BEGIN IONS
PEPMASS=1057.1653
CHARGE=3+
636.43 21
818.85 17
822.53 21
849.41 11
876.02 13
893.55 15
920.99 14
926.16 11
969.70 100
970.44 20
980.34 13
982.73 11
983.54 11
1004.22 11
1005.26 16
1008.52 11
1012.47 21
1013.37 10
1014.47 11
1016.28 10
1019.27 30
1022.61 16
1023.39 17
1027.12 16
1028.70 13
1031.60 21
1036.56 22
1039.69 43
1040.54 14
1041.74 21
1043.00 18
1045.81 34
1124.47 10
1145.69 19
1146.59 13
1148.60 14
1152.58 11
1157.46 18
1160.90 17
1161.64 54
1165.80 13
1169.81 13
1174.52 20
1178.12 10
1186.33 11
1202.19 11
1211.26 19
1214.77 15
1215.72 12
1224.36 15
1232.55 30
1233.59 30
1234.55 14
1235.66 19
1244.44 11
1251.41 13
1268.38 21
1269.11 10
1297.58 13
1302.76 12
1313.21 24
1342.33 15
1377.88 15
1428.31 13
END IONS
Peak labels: {"969.70": "y16^2", "1019.27": "y17^2", "1232.55": "b12", "1268.38": "y22^2", "636.43": "y5", "822.53": "y6", "1022.61": "y8", "893.55": "y7", "1297.58": "y10", "1169.81": "y9", "849.41": "b8", "926.16": "y15^2"}
Peptide: ASDDVFDVGNLVSTNPIQQFEAWFNEAR (90%)
Modified residues: none; Error: -1.5 ppm; Share of listed intensity explained: 26%; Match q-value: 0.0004; Measured neutral mass: 3168.474 Da; Order not shown by the fragments: A1-F6, D7-V8, G9-L11, T14-Q18, F24-R28

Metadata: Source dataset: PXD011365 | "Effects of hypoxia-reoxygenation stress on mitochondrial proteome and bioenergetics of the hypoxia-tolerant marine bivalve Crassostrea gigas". The biological source of the sample is Magallana gigas. The sample: material: gill mitochondria; extract: phosphoprotein-enriched mitochondrial proteins. Digestion of the proteins employed trypsin. Low-resolution MS/MS; allow 0.5 m/z on fragment masses.